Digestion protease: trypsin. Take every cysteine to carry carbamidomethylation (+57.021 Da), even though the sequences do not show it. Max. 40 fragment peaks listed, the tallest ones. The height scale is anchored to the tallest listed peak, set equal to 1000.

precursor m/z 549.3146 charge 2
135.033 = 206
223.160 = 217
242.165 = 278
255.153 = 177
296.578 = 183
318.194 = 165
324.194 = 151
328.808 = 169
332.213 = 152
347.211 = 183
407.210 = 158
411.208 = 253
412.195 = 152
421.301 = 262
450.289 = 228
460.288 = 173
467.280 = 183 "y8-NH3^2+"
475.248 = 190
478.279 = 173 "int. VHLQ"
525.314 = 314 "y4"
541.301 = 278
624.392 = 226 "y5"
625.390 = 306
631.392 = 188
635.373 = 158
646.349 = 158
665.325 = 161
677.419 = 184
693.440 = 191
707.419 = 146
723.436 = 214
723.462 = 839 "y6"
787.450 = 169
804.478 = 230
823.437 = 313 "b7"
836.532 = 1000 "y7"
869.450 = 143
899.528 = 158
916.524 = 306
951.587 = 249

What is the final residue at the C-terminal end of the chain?
Lysine, symbol K.

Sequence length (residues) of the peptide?
A total of 9 residues.

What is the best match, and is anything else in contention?
M(ox)NLVVHLQK (0.98)

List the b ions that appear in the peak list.
b7.

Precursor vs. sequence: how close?
Theory gives m/z 549.3104; the error is then +7.6 ppm.